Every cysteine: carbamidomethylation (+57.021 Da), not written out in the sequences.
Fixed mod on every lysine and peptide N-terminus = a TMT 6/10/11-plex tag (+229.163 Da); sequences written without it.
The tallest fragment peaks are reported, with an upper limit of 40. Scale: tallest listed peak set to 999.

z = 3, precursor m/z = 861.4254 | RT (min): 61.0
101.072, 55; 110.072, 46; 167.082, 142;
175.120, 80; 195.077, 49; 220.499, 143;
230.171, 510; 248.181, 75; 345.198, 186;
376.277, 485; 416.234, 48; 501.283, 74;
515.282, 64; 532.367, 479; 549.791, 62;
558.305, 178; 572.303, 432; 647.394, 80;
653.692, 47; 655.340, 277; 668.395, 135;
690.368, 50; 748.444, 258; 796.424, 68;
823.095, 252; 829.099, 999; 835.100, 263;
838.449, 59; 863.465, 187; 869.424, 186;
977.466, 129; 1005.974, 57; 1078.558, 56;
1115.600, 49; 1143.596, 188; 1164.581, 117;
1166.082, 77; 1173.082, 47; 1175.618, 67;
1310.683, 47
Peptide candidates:
1. DALREQSNPS[+79.9663]PSQDTDGVK (prob. 0.99)
Mods: phosphorylation on S10
Elemental formula: C98[13C]8H175N28[15N]2O42P
Species: Mus musculus
Order not shown by the fragments: L3-S7, P9-S10, S12-Q13, G17-V18
Peak assignments: 101.072 = Imm-Q; 230.171 = whole tag; 345.198 = b1; 376.277 = y1; 416.234 = b2; 515.282 = b7++; 532.367 = y3; 572.303 = b8++; 647.394 = y4; 655.340 = b10-H3PO4++; 668.395 = b4-NH3; 748.444 = y5; 863.465 = y6; 1078.558 = y8; 1115.600 = a8; 1143.596 = b8; 1175.618 = y9

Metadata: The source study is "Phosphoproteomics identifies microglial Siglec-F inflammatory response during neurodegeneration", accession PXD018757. The sample was obtained from Mus musculus. Conditions of this sample: method: TMT labelled, phosphopeptide enrichment, LC-MS/MS. Proteins were cut into peptides with trypsin. The method of fragmentation was HCD.